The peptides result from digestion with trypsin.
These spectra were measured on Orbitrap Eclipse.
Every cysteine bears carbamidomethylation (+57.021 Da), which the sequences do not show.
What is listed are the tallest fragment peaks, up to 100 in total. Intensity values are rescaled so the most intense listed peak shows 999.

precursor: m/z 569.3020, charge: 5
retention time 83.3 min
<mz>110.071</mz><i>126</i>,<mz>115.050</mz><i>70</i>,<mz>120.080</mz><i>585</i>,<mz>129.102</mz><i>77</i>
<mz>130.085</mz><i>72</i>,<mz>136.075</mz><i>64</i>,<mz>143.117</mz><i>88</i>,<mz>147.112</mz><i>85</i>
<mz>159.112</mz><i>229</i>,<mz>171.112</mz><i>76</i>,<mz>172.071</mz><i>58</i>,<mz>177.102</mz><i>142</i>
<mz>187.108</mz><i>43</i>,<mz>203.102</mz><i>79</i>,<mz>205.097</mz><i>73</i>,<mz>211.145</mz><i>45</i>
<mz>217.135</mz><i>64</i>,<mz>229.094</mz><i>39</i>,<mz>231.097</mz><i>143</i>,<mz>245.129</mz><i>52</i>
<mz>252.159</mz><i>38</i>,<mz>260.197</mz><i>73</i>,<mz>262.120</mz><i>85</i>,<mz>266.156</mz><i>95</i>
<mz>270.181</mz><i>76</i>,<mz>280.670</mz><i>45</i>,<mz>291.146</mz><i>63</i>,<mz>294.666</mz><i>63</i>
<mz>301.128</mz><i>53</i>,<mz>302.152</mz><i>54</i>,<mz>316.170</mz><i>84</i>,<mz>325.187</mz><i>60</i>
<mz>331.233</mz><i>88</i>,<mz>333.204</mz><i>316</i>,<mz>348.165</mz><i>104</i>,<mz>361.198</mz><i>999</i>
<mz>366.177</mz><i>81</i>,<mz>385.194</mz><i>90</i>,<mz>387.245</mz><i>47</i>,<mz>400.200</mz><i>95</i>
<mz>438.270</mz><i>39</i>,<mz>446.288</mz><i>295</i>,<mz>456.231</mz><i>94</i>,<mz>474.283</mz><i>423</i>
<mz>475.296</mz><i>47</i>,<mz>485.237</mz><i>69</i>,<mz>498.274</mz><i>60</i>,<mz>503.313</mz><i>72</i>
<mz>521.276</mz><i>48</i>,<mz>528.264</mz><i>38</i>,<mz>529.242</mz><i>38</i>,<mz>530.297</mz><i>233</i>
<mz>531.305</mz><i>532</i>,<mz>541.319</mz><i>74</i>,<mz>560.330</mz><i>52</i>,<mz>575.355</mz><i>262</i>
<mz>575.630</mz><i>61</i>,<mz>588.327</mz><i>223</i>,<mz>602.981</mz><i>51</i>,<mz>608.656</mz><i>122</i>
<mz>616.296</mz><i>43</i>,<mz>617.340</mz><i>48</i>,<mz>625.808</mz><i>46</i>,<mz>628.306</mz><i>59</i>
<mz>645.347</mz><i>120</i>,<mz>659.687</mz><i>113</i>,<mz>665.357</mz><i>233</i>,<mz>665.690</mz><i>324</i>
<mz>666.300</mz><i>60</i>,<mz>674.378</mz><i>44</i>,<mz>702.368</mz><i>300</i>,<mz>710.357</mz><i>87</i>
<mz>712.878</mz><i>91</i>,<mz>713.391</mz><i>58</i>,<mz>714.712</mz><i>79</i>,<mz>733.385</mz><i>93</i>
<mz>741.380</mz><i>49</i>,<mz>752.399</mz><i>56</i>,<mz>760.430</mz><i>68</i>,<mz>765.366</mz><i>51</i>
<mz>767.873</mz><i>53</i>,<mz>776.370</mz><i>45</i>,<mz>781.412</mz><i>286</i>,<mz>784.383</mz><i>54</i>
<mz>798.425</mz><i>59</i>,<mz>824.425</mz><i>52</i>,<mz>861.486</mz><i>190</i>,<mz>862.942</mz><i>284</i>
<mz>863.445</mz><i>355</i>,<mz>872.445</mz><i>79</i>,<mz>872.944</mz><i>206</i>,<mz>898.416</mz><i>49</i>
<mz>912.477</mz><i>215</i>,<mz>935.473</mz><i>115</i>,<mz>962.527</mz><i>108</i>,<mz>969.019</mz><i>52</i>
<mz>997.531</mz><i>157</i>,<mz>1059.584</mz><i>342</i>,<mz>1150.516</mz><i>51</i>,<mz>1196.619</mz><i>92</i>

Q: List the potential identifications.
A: RGFLGGGGFGLVYHVEHPTTGQPFALK
How sure: very high, 99%

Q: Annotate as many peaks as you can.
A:
* 110.071 = imm H
* 115.050 = internal GG
* 120.080 = imm F
* 129.102 = y1-18
* 130.085 = y1-17
* 136.075 = imm Y
* 143.117 = internal LG-28
* 147.112 = y1
* 171.112 = internal LG
* 172.071 = internal GGG
* 177.102 = internal GF-28
* 203.102 = internal TT
* 205.097 = internal GF
* 217.135 = internal PF-28
* 229.094 = internal GGGG
* 245.129 = internal PF
* 260.197 = y2
* 262.120 = internal GGF
* 266.156 = b5^2
* 270.181 = internal GLV
* 294.666 = b6^2
* 301.128 = internal YH
* 331.233 = y3
* 333.204 = a3
* 348.165 = internal HVE-18
* 361.198 = b3
* 366.177 = internal HVE
* 400.200 = internal VYH
* 446.288 = a4
* 474.283 = b4
* 485.237 = internal PTTGQ
* 503.313 = a5
* 521.276 = y14^3
* 529.242 = internal YHVE
* 530.297 = y10^2
* 531.305 = b5
* 560.330 = a6
* 575.355 = y5
* 575.630 = y15^3
* 588.327 = b6
* 608.656 = y16^3
* 645.347 = b7
* 665.357 = y18^3
* 665.690 = y18^3 iso1
* 674.378 = a8
* 702.368 = b8
* 712.878 = y13^2
* 733.385 = y20^3
* 752.399 = y21^3
* 760.430 = y7
* 781.412 = y14^2
* 861.486 = y8
* 862.942 = y15^2
* 863.445 = y15^2 iso1
* 912.477 = y16^2
* 962.527 = y9
* 969.019 = y17^2
* 997.531 = y18^2
* 1059.584 = y10

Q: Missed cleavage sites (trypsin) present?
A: 1 skipped, after R1.

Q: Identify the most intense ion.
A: m/z 361.198, ion b3, the first 3 residues (RGF), charge 1+.

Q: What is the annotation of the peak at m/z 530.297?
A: The identity of the m/z 530.297 peak is y10^2: the last 10 residues (PTTGQPFALK), charge 2+.

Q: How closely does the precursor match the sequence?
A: The calculated value is m/z 569.3016, and the resulting error is +0.8 ppm.